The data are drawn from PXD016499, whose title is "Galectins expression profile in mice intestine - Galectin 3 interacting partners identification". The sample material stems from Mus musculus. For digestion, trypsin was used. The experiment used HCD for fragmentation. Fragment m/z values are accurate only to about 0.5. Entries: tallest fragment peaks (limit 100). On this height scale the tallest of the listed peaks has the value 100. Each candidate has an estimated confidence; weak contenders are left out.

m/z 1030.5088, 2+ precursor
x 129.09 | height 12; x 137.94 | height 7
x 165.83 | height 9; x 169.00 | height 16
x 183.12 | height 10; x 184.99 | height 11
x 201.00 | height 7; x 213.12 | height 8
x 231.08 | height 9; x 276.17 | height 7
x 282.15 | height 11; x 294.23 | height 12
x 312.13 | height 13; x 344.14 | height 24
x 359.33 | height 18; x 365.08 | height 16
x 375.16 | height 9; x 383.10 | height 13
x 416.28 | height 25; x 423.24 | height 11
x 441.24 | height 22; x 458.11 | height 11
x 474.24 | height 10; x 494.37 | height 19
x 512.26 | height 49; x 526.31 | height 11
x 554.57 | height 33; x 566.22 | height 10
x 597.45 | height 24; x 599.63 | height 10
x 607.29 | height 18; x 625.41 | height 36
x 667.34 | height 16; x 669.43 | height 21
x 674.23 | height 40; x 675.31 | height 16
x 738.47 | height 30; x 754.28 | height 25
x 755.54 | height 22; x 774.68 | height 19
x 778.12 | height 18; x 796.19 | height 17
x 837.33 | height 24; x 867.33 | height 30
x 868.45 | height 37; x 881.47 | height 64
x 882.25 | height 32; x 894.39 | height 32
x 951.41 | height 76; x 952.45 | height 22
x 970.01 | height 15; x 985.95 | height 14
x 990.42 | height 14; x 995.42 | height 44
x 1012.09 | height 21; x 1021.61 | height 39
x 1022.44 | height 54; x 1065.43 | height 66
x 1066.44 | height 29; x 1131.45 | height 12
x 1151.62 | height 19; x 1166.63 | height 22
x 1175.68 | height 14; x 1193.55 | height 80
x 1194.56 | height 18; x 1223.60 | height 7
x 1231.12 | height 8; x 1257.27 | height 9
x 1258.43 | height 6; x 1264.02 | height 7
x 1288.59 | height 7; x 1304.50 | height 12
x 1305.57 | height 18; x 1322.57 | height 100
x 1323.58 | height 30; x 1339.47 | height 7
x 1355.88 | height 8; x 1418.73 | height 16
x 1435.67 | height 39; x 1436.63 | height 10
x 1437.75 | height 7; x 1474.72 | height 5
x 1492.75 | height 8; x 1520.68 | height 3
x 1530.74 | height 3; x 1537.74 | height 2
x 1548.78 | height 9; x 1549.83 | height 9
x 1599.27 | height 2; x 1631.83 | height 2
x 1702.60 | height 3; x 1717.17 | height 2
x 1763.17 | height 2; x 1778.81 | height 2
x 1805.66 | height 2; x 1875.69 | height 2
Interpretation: APITELLEQNGGYGNSGPSR
Chance of being right: 99%
Formula: C87H138N26O32
Protein match: Cyclin-G-associated kinase (Gak, Q99KY4)
Residues: 326-345
Peak assignments: 169.00 (b(2)); 282.15 (b(3)); 359.33 (y(3)); 383.10 (b(4)); 416.28 (y(4)); 494.37 (b(5)-H2O); 512.26 (b(5)); 597.45 (y(12)^2+ or a(6)); 607.29 (b(6)-H2O); 625.41 (b(6)); 674.23 (y(7)); 675.31 (y(7) isotope); 738.47 (b(7)); 837.33 (y(8)); 867.33 (b(8)); 894.39 (y(9)); 951.41 (y(10)); 952.45 (y(10) isotope); 985.95 (y(19)-H2O^2+); 995.42 (b(9) or y(19)^2+); 1021.61 (p-H2O^2+); 1022.44 (p-NH3^2+); 1065.43 (y(11)); 1066.44 (y(11) isotope); 1166.63 (b(11)); 1193.55 (y(12)); 1194.56 (y(12) isotope); 1223.60 (b(12)); 1304.50 (y(13)-H2O); 1305.57 (y(13)-NH3); 1322.57 (y(13)); 1323.58 (y(13) isotope); 1435.67 (y(14)); 1436.63 (y(14) isotope); 1530.74 (y(15)-H2O); 1548.78 (y(15)); 1549.83 (y(15) isotope); 1778.81 (y(17))